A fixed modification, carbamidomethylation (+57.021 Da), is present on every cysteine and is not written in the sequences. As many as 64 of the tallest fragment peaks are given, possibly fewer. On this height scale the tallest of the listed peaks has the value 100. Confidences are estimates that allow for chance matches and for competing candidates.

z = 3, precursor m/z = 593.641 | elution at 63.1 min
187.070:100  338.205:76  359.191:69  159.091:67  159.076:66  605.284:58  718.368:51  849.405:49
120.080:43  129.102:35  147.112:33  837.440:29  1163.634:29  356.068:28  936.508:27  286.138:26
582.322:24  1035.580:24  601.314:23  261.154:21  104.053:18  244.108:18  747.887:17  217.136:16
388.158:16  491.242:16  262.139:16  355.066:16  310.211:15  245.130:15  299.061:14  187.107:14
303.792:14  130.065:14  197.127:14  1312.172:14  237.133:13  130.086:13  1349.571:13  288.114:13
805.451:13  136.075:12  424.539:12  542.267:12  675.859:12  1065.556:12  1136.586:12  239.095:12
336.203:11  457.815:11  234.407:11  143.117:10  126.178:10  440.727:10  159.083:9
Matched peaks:
187.070	b2
359.191	y3
159.091	immonium W
159.076	a2
129.102	y1-H2O
147.112	y1
837.440	y7
1163.634	y11
936.508	y8
286.138	b3
582.322	y11++
1035.580	y9
601.314	y5
244.108	GW internal
388.158	SGWG internal
262.139	y2
187.107	VS internal
237.133	VH internal
130.086	y1-NH3
336.203	VVH internal
Sequence: DAVSGWGAVVHVIEPDK [99%]
Modified residues: none
Calculated monoisotopic mass: 1777.8999 Da
Explained intensity: 48%
Backbone bonds with an ion: 10 of 16
Source protein: Proteasome subunit beta (LOC116295665, A0A6P8HVM2)
Location: 178-194
Observed mass: 1777.901 Da

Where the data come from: Sample: Actinia fragacea. Recorded for this sample: extract: SDT buffer protein extract, trypsin digest. The sample was digested using trypsin. Run on Q Exactive HF.